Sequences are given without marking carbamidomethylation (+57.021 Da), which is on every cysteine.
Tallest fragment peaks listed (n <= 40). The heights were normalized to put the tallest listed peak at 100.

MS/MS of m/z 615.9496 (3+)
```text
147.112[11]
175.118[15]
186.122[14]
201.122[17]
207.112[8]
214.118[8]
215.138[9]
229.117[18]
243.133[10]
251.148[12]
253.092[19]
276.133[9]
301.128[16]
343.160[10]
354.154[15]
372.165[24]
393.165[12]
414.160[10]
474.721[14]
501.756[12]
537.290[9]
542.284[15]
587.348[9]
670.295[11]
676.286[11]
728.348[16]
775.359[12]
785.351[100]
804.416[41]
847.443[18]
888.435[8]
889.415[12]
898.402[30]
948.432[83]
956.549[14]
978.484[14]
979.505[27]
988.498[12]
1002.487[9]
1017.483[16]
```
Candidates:
1) HYAPSNDIYGGEMHVR - 99%
Formula: C80H116N24O25S; Precursor mass error: +0.3 ppm; Intensity explained: 37%; Cleavages seen: 8 of 15; Neutral mass: 1844.827 Da
Fragment annotation:
```text
147.112[11] = ?
175.118[15] = y1
186.122[14] = ?
201.122[17] = ?
207.112[8] = ?
214.118[8] = ?
215.138[9] = ?
229.117[18] = ?
243.133[10] = ?
251.148[12] = ?
253.092[19] = ?
276.133[9] = ?
301.128[16] = b2
343.160[10] = internal NDI
354.154[15] = b3-H2O
372.165[24] = b3
393.165[12] = b7++
414.160[10] = internal PSND
474.721[14] = y8++
501.756[12] = ?
537.290[9] = ?
542.284[15] = y4
587.348[9] = ?
670.295[11] = b6
676.286[11] = ?
728.348[16] = y6
775.359[12] = ?
785.351[100] = ?
804.416[41] = ?
847.443[18] = ?
888.435[8] = ?
889.415[12] = ?
898.402[30] = b8
948.432[83] = y8
956.549[14] = ?
978.484[14] = ?
979.505[27] = ?
988.498[12] = ?
1002.487[9] = ?
1017.483[16] = ?
```

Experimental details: Organism(s): Homo sapiens. Precursor fragmentation: HCD.